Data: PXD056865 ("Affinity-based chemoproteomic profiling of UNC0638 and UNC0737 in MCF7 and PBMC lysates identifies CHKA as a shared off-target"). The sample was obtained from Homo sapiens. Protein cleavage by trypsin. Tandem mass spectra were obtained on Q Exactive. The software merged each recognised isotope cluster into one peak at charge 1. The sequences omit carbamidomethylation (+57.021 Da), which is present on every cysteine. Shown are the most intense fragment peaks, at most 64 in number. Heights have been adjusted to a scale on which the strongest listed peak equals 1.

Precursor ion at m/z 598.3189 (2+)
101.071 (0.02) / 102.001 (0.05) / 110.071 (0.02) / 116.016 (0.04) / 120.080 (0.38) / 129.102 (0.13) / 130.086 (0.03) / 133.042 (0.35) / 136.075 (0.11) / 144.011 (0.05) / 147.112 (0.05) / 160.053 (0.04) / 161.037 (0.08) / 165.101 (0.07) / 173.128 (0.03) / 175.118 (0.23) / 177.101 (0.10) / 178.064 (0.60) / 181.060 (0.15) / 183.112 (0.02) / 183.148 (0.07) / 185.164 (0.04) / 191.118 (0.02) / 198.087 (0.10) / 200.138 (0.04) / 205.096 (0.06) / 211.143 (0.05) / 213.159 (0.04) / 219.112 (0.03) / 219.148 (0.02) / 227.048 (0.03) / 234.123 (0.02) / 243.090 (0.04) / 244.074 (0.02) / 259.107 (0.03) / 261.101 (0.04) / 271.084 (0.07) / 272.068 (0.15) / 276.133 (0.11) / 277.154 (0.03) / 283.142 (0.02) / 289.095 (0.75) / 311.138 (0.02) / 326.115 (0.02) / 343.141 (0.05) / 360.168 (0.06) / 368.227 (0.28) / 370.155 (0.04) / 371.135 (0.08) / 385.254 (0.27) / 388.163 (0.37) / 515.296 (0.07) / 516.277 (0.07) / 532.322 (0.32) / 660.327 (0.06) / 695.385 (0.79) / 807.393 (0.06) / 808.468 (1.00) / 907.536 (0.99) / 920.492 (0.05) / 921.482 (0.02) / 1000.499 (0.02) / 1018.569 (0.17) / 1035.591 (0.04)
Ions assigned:
175.118: y_1 +R
385.254: y_3 +PI
532.322: y_4 +F
695.385: y_5 +Y
808.468: y_6 +I
907.536: y_7 +V
1035.591: y_8 +Q
289.095: b_2 +CQ
388.163: b_3 +V
368.227: y_3-17
515.296: y_4-17
1018.569: y_8-17
271.084: b_2-18
272.068: b_2-17
370.155: b_3-18
371.135: b_3-17
133.042: a_1
261.101: a_2
360.168: a_3
183.148: int PI-28
185.164: int VI-28
211.143: int PI
213.159: int VI
277.154: int IY
283.142: int YF-28
311.138: int YF
101.071: immonium Q
120.080: immonium F
136.075: immonium Y
Plausible peptides:
1. CQVIYFPIR (0.99)
Theoretical neutral mass: 1194.6220 Da
Bonds covered: 7 of 8
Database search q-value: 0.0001
Protein match: tRNA-queuosine alpha-mannosyltransferase (GTDC1, Q4AE62)
Residues: 160-168
Taxon: Homo sapiens
Order not fixed by the main ion series: P7-I8